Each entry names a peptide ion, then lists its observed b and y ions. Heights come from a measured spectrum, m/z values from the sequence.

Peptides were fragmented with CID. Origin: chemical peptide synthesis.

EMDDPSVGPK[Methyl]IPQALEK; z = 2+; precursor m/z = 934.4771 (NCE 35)
[
685.388: 5.0 [y6]
689.409: 100.0 [y13^2]
746.922: 12.0 [y14^2]
774.297: 1.0 [b7]
804.436: 2.0 [y15^2]
861.424: 2.0 [b16^2]
869.956: 2.0 [y16^2]
1037.635: 2.0 [y9]
1094.657: 6.0 [y10]
1183.566: 4.0 [b11]
1377.810: 1.0 [y13]
]

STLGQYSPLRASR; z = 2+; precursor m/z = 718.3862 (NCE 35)
[
262.151: 11.3 [y2]
302.171: 3.8 [b3]
333.188: 39.6 [y3]
350.217: 15.1 [y6^2]
359.193: 13.2 [b4]
393.733: 11.3 [y7^2]
475.264: 28.3 [y8^2]
487.251: 15.1 [b5]
489.289: 13.2 [y4]
539.294: 17.0 [y9^2]
552.296: 9.4 [b10^2]
567.804: 69.8 [y10^2]
587.814: 18.9 [b11^2]
602.373: 9.4 [y5]
624.346: 64.2 [y11^2]
631.330: 15.1 [b12^2]
650.314: 18.9 [b6]
674.870: 28.3 [y12^2]
699.426: 60.4 [y6]
737.346: 9.4 [b7]
786.458: 39.6 [y7]
834.399: 5.7 [b8]
947.483: 3.8 [b9]
949.521: 28.3 [y8]
1077.580: 3.8 [y9]
1103.584: 52.8 [b10]
1134.601: 11.3 [y10]
1174.621: 15.1 [b11]
1261.654: 100.0 [b12]
]

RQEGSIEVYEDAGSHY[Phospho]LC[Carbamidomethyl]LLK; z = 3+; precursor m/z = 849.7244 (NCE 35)
[
260.197: 6.0 [y2]
279.635: 2.0 [b5^2]
285.167: 2.0 [b2]
323.701: 2.0 [y5^2]
373.281: 9.0 [y3]
400.698: 4.0 [b7^2]
414.210: 5.0 [b3]
445.216: 2.0 [y6^2]
450.233: 7.0 [b8^2]
471.231: 3.0 [b4]
513.746: 18.0 [y7^2]
531.764: 5.0 [b9^2]
533.312: 9.0 [y4]
557.262: 14.0 [y8^2]
558.263: 7.0 [b5]
585.773: 26.0 [y9^2]
596.286: 11.0 [b10^2]
621.291: 60.0 [y10^2]
646.396: 13.0 [y5]
653.799: 11.0 [b11^2]
671.347: 19.0 [b6]
678.805: 19.0 [y11^2]
689.318: 12.0 [b12^2]
743.326: 11.0 [y12^2]
800.390: 100.0 [b7]
824.857: 21.0 [y13^2]
829.874: 31.0 [b15^2]
874.392: 7.0 [y14^2]
889.425: 20.0 [y6]
899.458: 36.0 [b8]
938.913: 11.0 [y15^2]
951.389: 12.0 [b16^2]
995.455: 2.0 [y16^2]
1007.931: 29.0 [b17^2]
1026.484: 17.0 [y7]
1038.971: 6.0 [y17^2]
1062.521: 16.0 [b9]
1067.482: 9.0 [y18^2]
1087.946: 20.0 [b18^2]
1113.516: 14.0 [y8]
1132.003: 5.0 [y19^2]
1144.488: 24.0 [b19^2]
1170.538: 26.0 [y9]
1191.564: 18.0 [b10]
1196.032: 3.0 [y20^2]
1201.030: 34.0 [b20^2]
1241.575: 10.0 [y10]
1306.591: 37.0 [b11]
1356.602: 7.0 [y11]
1377.628: 11.0 [b12]
1434.650: 6.0 [b13]
1485.644: 2.0 [y12]
1521.682: 4.0 [b14]
1648.708: 2.0 [y13]
]

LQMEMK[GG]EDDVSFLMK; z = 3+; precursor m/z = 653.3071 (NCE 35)
[
242.150: 21.0 [b2]
269.657: 1.0 [y4^2]
278.153: 3.0 [y2]
362.707: 2.0 [y6^2]
373.190: 7.0 [b3]
391.237: 4.0 [y3]
420.220: 1.0 [y7^2]
438.209: 2.0 [b6^2]
477.734: 2.0 [y8^2]
502.233: 5.0 [b4]
502.731: 7.0 [b7^2]
538.306: 9.0 [y4]
542.255: 4.0 [y9^2]
560.244: 11.0 [b8^2]
617.758: 13.0 [b9^2]
625.338: 50.0 [y5]
633.273: 12.0 [b5]
663.324: 9.0 [y10^2]
667.292: 2.0 [b10^2]
710.808: 2.0 [b11^2]
724.406: 9.0 [y6]
728.844: 11.0 [y11^2]
784.342: 12.0 [b12^2]
793.365: 15.0 [y12^2]
839.433: 12.0 [y7]
840.884: 7.0 [b13^2]
858.886: 100.0 [y13^2]
875.411: 5.0 [b6]
906.404: 4.0 [b14^2]
922.915: 6.0 [y14^2]
954.460: 10.0 [y8]
1004.454: 2.0 [b7]
1083.503: 6.0 [y9]
]

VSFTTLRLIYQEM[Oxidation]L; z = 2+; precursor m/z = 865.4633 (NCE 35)
[
279.137: 3.0 [y2]
408.180: 8.0 [y3]
536.271: 9.0 [b5]
698.879: 1.0 [y11^2]
699.302: 57.0 [y5]
726.398: 8.0 [b12^2]
772.413: 2.0 [y12^2]
799.916: 24.0 [b13^2]
805.457: 8.0 [b7]
812.386: 7.0 [y6]
918.541: 10.0 [b8]
925.470: 5.0 [y7]
1031.625: 100.0 [b9]
1081.571: 4.0 [y8]
1194.688: 36.0 [b10]
1295.703: 1.0 [y10]
1322.747: 20.0 [b11]
1451.789: 10.0 [b12]
]

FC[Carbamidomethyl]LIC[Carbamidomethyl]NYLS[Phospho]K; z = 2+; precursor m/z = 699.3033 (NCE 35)
[
308.106: 76.0 [b2]
314.111: 16.0 [y2]
352.654: 7.0 [y5^2]
421.190: 100.0 [b3]
427.195: 11.0 [y3]
432.670: 3.0 [y6^2]
489.212: 13.0 [y7^2]
534.274: 55.0 [b4]
545.754: 18.0 [y8^2]
590.259: 31.0 [y4]
625.769: 74.0 [y9^2]
694.305: 3.0 [b5]
808.348: 13.0 [b6]
864.332: 62.0 [y6]
971.411: 14.0 [b7]
977.416: 72.0 [y7]
1084.495: 15.0 [b8]
1090.500: 83.0 [y8]
1250.531: 3.0 [y9]
1251.494: 8.0 [b9]
]

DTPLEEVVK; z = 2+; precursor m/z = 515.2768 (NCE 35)
[
217.082: 6.0 [b2]
407.239: 100.0 [y7^2]
474.292: 2.0 [y4]
603.335: 3.0 [y5]
716.419: 1.0 [y6]
813.472: 23.0 [y7]
883.441: 1.0 [b8]
]

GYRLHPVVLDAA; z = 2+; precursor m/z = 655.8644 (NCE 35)
[
362.698: 2.0 [b6^2]
377.193: 1.0 [b3]
389.203: 3.0 [y4]
412.232: 11.0 [b7^2]
461.767: 35.0 [b8^2]
488.271: 4.0 [y5]
490.277: 3.0 [b4]
518.309: 24.0 [b9^2]
545.822: 3.0 [y10^2]
575.822: 100.0 [b10^2]
587.340: 2.0 [y6]
611.341: 69.0 [b11^2]
627.336: 53.0 [b5]
684.393: 16.0 [y7]
724.389: 2.0 [b6]
821.452: 2.0 [y8]
823.457: 15.0 [b7]
922.526: 16.0 [b8]
1035.610: 3.0 [b9]
]

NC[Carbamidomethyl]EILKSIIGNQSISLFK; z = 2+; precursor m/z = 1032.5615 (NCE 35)
[
294.181: 2.0 [y2]
404.123: 24.0 [b3]
407.265: 4.0 [y3]
494.297: 19.0 [y4]
497.272: 2.0 [y9^2]
517.208: 28.0 [b4]
536.297: 3.0 [b9^2]
553.814: 2.0 [y10^2]
564.808: 1.0 [b10^2]
607.381: 5.0 [y5]
630.292: 18.0 [b5]
653.872: 1.0 [y12^2]
685.858: 3.0 [b12^2]
694.413: 9.0 [y6]
717.919: 7.0 [y13^2]
729.375: 4.0 [b13^2]
758.387: 9.0 [b6]
774.461: 10.0 [y14^2]
785.917: 3.0 [b14^2]
822.472: 8.0 [y7]
829.433: 9.0 [b15^2]
831.003: 8.0 [y15^2]
845.419: 20.0 [b7]
885.975: 7.0 [b16^2]
895.525: 10.0 [y16^2]
936.515: 18.0 [y8]
958.503: 29.0 [b8]
959.509: 10.0 [b17^2]
975.540: 13.0 [y17^2]
993.536: 100.0 [y9]
1071.587: 32.0 [b9]
1106.620: 69.0 [y10]
1128.608: 7.0 [b10]
1219.704: 27.0 [y11]
1242.651: 5.0 [b11]
1306.737: 96.0 [y12]
1370.710: 8.0 [b12]
1434.832: 43.0 [y13]
1457.742: 4.0 [b13]
1547.916: 24.0 [y14]
1570.826: 12.0 [b14]
1657.858: 2.0 [b15]
1661.000: 6.0 [y15]
1770.942: 6.0 [b16]
1918.010: 2.0 [b17]
]